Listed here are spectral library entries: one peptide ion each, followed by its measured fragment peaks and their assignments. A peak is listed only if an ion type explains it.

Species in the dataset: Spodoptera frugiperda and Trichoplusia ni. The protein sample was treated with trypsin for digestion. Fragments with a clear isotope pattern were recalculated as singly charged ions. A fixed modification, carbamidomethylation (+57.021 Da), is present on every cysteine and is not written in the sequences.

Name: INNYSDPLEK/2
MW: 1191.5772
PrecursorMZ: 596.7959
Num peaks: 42
129.1026 3 y1-H2O
130.0865 3 y1-NH3
136.0760 5 imm(Y)
147.1128 6 y1
183.1494 3 PL-CO internal
200.1395 6 a2
201.0981 1 NN-CO internal
211.1079 12 b2-NH3
211.1432 4 PL internal
228.1345 28 b2
229.0935 9 NN internal
250.1187 6 NY-CO internal
258.1449 8 y2-H2O
276.1555 13 y2
278.1140 3 NY internal
300.1197 2 SDP internal
325.1504 9 b3-NH3
340.1871 11 PLE internal
342.1774 12 b3
389.2400 4 y3
392.1560 4 NNY internal
413.2016 2 SDPL internal
455.2151 2 DPLE internal
468.2817 4 y4-H2O
477.2470 2 a4
486.2927 100 y4
488.2155 1 b4-NH3
505.2404 2 b4
583.3056 1 y5-H2O
588.2844 2 p-NH3++
601.3196 14 y5
670.3406 1 y6-H2O
688.3524 49 y6
787.3255 2 b7-NH3
833.4057 2 y7-H2O
851.4163 37 y7
947.4434 2 y8-H2O
948.4314 8 y8-NH3
965.4581 60 y8
1061.4930 1 y9-H2O
1062.4761 21 y9-NH3
1079.5011 39 y9
Confidence: 0.99